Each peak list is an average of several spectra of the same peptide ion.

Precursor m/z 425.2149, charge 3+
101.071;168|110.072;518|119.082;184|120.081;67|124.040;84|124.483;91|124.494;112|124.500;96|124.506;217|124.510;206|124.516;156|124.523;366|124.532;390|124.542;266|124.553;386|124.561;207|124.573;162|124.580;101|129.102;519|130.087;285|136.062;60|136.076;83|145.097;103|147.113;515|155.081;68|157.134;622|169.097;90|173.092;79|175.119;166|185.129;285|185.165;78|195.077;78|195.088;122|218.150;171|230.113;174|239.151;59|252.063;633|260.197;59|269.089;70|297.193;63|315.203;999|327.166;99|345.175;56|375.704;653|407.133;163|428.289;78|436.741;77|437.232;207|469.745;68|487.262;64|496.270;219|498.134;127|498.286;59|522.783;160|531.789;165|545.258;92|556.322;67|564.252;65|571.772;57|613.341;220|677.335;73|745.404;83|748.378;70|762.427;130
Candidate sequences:
1. LATQQS[Phospho]HIPAK | 0.90
2. LAT[Phospho]QQSHIPAK | 0.10
PTMs: phosphorylation on S6
Calculated monoisotopic mass: 1272.6228 Da
Share of listed intensity explained: 41%
Backbone bonds with an ion: 5 of 10
From protein: Integration host factor subunit beta (ihfB, P0A6Y1)
Organism: Escherichia coli
Order not shown by the fragments: L1-A2, T3-H7
What each peak is for the first candidate:
147.11,y1
218.15,y2
315.20,y3
428.29,y4
545.26,y9^2
185.13,b2
129.10,y1-18
130.09,y1-17
297.19,y3-18
762.43,y7-98
496.27,y9-98^2
531.79,y10-98^2
571.77,y10-18^2
748.38,b7-98
157.13,a2
101.07,imm Q
110.07,imm H

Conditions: The analysed material came from Escherichia coli. Precursors were fragmented using HCD.